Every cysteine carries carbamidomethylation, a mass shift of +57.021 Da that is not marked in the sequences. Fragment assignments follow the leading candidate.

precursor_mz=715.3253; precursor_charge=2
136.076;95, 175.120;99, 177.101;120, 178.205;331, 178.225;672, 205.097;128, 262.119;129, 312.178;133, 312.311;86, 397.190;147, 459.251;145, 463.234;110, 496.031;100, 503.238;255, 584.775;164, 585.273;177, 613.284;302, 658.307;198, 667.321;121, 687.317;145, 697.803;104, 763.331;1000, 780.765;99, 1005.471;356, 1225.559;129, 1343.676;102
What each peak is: imm(Y) (136.076), y1 (175.120), a2 (177.101), b2 (205.097), b3 (262.119), y2 (312.178), b7-H2O++ (397.190), y3 (459.251), internal-GYK[GG] (463.234), y7++ (503.238), y8++ (584.775), y8++ iso1 (585.273), y9++ (613.284), b5 (667.321), y6 (763.331), y7 (1005.471), y9 (1225.559)
Sequence: GFGYK[GG]GSCFHR
Chance of being right: 99%
Mass error: +0.2 ppm | Share of listed intensity explained: 66% | Bonds covered: 7 of 10 | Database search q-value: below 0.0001 | Species: Homo sapiens | Neutral mass: 1428.636 Da | Order not shown by the fragments: G1-F2, G6-C8

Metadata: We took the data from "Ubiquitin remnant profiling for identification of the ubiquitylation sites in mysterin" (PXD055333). The sample was sourced from Homo sapiens. The sample: strain: HEK293T; material: cells; genotype: mysterin wild type overexpression; extract: K-ε-GG ubiquitin remnant peptide enrichment. Protein cleavage by trypsin. Tandem mass spectra were obtained on Orbitrap Fusion Lumos by means of HCD fragmentation.